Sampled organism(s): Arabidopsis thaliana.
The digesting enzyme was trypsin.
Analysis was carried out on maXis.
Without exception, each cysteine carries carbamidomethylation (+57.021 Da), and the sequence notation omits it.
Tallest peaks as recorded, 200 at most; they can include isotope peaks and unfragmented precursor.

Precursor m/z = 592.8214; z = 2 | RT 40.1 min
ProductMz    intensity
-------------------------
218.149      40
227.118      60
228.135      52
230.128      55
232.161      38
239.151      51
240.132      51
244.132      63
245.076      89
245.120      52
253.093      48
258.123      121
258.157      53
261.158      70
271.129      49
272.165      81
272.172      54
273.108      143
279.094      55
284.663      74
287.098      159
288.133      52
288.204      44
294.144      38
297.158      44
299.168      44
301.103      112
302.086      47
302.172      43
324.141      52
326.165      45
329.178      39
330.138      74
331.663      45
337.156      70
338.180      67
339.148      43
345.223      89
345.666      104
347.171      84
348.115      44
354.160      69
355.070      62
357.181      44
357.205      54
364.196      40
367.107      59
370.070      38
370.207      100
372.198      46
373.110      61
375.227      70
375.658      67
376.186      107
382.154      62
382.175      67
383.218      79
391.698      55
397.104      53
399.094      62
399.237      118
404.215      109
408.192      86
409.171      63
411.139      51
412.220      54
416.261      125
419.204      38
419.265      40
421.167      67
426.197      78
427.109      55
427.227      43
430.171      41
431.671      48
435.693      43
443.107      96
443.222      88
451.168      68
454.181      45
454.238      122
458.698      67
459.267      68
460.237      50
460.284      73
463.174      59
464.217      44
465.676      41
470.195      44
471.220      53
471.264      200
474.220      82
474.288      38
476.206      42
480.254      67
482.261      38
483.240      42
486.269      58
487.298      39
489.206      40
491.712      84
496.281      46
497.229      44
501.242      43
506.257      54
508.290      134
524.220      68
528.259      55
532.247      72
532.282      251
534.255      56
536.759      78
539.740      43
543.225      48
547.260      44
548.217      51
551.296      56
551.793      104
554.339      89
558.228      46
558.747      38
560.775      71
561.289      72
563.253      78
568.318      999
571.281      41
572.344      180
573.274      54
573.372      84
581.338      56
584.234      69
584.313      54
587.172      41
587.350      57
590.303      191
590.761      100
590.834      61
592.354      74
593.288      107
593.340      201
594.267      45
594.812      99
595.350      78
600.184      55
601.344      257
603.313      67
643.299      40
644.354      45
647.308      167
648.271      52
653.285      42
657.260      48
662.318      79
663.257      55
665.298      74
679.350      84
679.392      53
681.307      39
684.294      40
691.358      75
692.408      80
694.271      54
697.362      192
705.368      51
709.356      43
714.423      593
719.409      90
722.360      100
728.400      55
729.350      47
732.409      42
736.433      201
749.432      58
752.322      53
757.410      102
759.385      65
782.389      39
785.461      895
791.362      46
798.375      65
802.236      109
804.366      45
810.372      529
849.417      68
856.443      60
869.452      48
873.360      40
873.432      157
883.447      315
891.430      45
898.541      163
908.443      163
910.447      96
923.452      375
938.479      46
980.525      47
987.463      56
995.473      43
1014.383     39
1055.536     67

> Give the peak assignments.
416.261 (y3), 487.298 (y4), 601.344 (y5), 714.423 (y6), 785.461 (y7), 898.541 (y8), 287.098 (b3), 471.220 (b5), 399.237 (y3-NH3), 382.175 (b4-H2O), 443.222 (a5)

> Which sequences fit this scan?
DGNIALNAIQR
Reliability: confident

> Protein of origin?
Vesicle-fusing ATPase (NSF, Q9M0Y8), residues 66 to 76; number of other genes with the same peptide: 2.

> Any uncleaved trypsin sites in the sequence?
None.

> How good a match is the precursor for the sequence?
Compared with the calculated m/z (592.8227), the error amounts to -2.3 ppm.